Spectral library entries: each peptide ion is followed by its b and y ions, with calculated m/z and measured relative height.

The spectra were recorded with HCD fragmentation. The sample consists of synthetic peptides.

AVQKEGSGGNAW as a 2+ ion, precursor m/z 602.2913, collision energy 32
171.1128   44 b2
205.0972   100 y1
276.1343   42 y2
299.1714   21 b3
390.1772   2 y3
427.2664   5 b4
464.7278   10 b10++
500.2463   15 b11++
517.2385   3 y10++
556.3090   17 b5
591.2521   2 y6
648.2736   5 y7
700.3624   7 b7
757.3839   3 b8
777.3162   8 y8
814.4053   17 b9
905.4112   24 y9
928.4483   34 b10
999.4854   32 b11
1033.4697   17 y10

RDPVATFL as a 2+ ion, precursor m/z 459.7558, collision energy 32
132.1019   39 y1
234.6319   2 b4++
270.1505   3 b5++
272.1353   28 b2
279.1703   45 y2
320.6743   3 b6++
369.1881   9 b3
468.2565   32 b4
539.2936   55 b5
640.3413   100 b6
787.4097   39 b7

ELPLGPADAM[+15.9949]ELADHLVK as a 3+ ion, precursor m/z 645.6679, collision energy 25
147.1128   5 y1
243.1339   16 b2
246.1812   2 y2
340.1867   5 b3
496.3242   5 y4
571.7974   5 y10++
611.3511   2 y5
682.3882   9 y6
713.3558   35 y13++
741.8665   84 y14++
795.4723   5 y7
798.4085   21 y15++
846.9349   100 y16++
924.5149   5 y8

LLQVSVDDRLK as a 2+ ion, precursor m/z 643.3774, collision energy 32
147.1128   5 y1
227.1754   24 b2
355.2340   42 b3
416.2980   10 y3
416.7298   3 y7++
454.3024   4 b4
466.2640   4 y8++
530.2933   15 y9++
531.3250   23 y4
541.3344   2 b5
586.8353   14 y10++
646.3519   19 y5
745.4203   16 y6
832.4523   100 y7
931.5208   70 y8
1059.5793   37 y9
1172.6633   4 y10